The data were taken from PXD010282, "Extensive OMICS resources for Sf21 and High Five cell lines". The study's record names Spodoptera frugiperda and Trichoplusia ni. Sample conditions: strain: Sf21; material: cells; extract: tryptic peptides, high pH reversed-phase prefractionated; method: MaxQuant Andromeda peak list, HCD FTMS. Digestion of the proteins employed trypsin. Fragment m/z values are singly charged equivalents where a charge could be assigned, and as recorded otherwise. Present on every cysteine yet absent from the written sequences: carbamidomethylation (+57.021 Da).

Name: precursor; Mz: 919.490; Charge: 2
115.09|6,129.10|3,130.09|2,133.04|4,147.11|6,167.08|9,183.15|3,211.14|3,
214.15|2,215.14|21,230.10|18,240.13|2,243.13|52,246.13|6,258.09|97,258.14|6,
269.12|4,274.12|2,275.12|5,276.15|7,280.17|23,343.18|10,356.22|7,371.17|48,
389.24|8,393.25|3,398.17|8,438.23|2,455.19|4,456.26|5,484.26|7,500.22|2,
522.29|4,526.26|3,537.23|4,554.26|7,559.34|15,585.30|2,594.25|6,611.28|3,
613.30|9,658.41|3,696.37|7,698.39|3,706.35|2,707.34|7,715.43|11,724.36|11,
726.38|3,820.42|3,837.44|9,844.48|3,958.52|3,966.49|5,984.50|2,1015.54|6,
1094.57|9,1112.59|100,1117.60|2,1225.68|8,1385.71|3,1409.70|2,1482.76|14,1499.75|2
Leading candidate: LELPCIPGNEGVGIIEK
Confidence: 0.99
Mods: only the fixed ones | Chemical formula: C81H136N20O26S | Share of listed intensity explained: 77% | Cleavages seen: 14 of 16 | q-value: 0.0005 | Order taken from the database: L1-E2, G13-I14
Peak annotations: 129.10 [y1-18]; 130.09 [y1-17]; 133.04 [C(cam) immonium]; 147.11 [y1]; 183.15 [int LP-28]; 211.14 [int LP]; 215.14 [a2]; 230.10 [int PC-28]; 243.13 [b2]; 246.13 [int CI-28]; 258.09 [int PC]; 258.14 [y2-18]; 269.12 [int PGN]; 274.12 [int CI]; 276.15 [y2]; 356.22 [b3]; 371.17 [int LPC]; 389.24 [y3]; 398.17 [int PGNE]; 455.19 [int PGNEG]; 484.26 [int LPCI]; 500.22 [int ELPC]; 554.26 [int PGNEGV]; 559.34 [y5]; 585.30 [a5]; 613.30 [b5]; 658.41 [y6]; 698.39 [a6]; 715.43 [y7]; 726.38 [b6]; 844.48 [y8]; 958.52 [y9]; 1015.54 [y10]; 1112.59 [y11]; 1225.68 [y12]; 1385.71 [y13]; 1482.76 [y14]